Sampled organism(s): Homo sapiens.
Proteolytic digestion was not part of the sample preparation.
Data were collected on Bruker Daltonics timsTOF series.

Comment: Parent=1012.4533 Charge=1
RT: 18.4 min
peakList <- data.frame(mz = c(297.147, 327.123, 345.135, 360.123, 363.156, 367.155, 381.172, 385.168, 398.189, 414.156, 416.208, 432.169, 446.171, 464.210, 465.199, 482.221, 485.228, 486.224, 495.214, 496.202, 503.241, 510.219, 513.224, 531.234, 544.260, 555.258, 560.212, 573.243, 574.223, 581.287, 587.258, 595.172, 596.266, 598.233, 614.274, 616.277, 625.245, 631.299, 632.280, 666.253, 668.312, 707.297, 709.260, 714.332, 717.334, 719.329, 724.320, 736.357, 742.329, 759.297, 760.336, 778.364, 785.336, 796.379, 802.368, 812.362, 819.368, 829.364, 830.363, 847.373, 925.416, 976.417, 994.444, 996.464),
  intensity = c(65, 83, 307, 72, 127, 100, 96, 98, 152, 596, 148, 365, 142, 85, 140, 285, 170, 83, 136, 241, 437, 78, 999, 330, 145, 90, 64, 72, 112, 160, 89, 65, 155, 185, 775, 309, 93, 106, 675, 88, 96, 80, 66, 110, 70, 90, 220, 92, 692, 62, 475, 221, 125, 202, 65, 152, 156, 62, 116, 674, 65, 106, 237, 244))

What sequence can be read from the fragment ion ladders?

The precursor sits at m/z 1012.4533 with charge 1+, so the neutral mass is 1011.446 Da.

y series, C-terminal end first, starting from the mass of water plus a proton (19.018):
y(n) 381.172: +362.154 = residues not identified by this step
y(n) 482.221: +101.049 = T
y(n) 581.287: +99.066 = V
y(n) 668.312: +87.025 = S
y(n) 796.379: +128.067 = Q
y(n) 925.416: +129.037 = E
From the last y ion to the intact peptide (MH+): 87.04 = S

Start at 1.007 (a proton) and follow the b series from the N-terminus:
b(n) 345.135: +344.128 = residues not identified by this step
b(n) 432.169: +87.034 = S
b(n) 531.234: +99.065 = V
b(n) 632.280: +101.046 = T
b(n) 760.336: +128.056 = Q
b(n) 847.373: +87.037 = S
Last b ion to whole peptide (MH+, less water): 147.07 = F

SEQSVTQSF matches; calculated mass 1011.451 Da.

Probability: 99%
Peak identities: b3 = 345.135 | y3-H2O = 363.156 | y3 = 381.172 | b4-H2O = 414.156 | internal-QSVT = 416.208 | b4 = 432.169 | y4-H2O = 464.210 | y4-NH3 = 465.199 | y4 = 482.221 | a5 = 503.241 | b5-H2O = 513.224 | b5 = 531.234 | y5 = 581.287 | b6-H2O = 614.274 | b6 = 632.280 | y6 = 668.312 | b7-H2O = 742.329 | b7 = 760.336 | y7-H2O = 778.364 | y7 = 796.379 | a8 = 819.368 | b8-H2O = 829.364 | b8 = 847.373 | y8 = 925.416 | precursor-H2O = 994.444